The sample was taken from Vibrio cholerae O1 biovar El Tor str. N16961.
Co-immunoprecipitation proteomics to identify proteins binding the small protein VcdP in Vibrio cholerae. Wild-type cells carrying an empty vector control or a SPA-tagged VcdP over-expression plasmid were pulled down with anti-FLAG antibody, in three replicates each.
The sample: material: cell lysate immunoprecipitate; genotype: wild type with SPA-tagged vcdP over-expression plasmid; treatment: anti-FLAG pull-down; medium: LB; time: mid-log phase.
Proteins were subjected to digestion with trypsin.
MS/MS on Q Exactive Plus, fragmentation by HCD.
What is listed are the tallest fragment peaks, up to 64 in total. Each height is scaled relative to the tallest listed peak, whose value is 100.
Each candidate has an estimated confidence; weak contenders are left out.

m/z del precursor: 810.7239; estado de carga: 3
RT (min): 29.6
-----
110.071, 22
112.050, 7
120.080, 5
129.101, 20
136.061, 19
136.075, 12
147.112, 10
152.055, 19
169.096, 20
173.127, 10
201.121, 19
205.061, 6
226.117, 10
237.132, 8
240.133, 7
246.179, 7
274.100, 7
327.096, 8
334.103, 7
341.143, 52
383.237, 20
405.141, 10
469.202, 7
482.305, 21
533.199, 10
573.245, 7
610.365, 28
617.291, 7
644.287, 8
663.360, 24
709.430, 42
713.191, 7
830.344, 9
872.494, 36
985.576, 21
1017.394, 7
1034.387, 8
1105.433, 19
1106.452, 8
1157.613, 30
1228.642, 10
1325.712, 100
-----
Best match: LSGEGEAGEM[Oxidation]GAPAGDLYVQVHVK
Assignment confidence: very high
Mods: oxidation on M10
Formula: C104H164N28O37S
Monoisotopic mass: 2429.1533 Da
Error: -1.4 ppm
Explained intensity: 84%
Cleavages seen: 14 of 23
Measured neutral mass: 2429.150 Da
Stretches of unproven order: L1-S2, G3-E6, G8-E9, M10-A12, P13-A14, G15-D16
Annotation:
* 1325.712 = y12
* 341.143 = PAGD internal
* 709.430 = y6
* 872.494 = y7
* 1157.613 = y10
* 610.365 = y5
* 663.360 = y12^2
* 110.071 = immonium H
* 985.576 = y8
* 482.305 = y4
* 383.237 = y3
* 129.101 = y1-18
* 169.096 = AP internal
* 201.121 = b2
* 1105.433 = b12
* 136.075 = immonium Y
* 405.141 = AGEM[Oxidation] internal
* 173.127 = a2
* 147.112 = y1
* 226.117 = GAP internal
* 830.344 = b9
* 644.287 = b7
* 237.132 = VH internal
* 240.133 = b3-18
* 246.179 = y2
* 573.245 = b6
* 617.291 = PAGDLY internal
* 274.100 = SGE internal
* 334.103 = GEM[Oxidation] internal
* 205.061 = M[Oxidation]G internal